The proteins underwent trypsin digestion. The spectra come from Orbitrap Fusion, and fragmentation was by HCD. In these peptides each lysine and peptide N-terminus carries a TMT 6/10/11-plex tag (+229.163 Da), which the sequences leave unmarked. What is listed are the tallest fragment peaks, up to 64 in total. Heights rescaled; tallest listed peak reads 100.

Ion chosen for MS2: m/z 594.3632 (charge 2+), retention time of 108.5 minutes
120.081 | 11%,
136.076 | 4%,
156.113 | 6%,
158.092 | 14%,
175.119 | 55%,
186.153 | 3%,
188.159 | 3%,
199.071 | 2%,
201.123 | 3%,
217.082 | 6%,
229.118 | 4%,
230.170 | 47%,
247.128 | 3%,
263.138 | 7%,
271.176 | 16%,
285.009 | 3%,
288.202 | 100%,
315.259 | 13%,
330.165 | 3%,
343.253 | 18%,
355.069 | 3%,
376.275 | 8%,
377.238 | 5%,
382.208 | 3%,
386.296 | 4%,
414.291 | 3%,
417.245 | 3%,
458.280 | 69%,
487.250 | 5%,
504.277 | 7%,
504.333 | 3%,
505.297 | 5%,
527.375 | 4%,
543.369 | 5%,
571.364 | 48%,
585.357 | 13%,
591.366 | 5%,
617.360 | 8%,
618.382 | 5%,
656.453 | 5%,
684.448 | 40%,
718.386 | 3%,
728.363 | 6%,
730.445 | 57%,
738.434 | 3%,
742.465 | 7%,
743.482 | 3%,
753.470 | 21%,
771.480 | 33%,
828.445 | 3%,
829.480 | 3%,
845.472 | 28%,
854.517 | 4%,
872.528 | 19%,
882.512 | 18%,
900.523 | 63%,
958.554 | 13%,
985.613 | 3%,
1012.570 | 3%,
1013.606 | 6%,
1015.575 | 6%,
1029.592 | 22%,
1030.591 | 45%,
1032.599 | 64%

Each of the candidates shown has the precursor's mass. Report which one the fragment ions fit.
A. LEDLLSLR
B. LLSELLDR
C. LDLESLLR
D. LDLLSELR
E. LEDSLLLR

Result: D, LDLLSELR.

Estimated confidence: very high
Identified fragments: y2 (288.20), b2 (458.28), b6 (900.52), y6 (730.45), y1 (175.12), b3 (571.36), tag ion (230.17), b4 (684.45), b5 (771.48), y7 (845.47), b5-18 (753.47), a6 (872.53), b1 (343.25), b6-18 (882.51), y2-17 (271.18), y1-17 (158.09), parent-18^2+ (585.36), a1 (315.26), y5 (617.36), y4 (504.28), internal-SE (217.08), b7 (1013.61), a3 (543.37), a4 (656.45), y4-17 (487.25), internal-DL (229.12), a5 (743.48), y3 (417.25), internal-LSE (330.17), y7-17 (828.45), internal-LS (201.12), a7 (985.61), internal-SE-18 (199.07)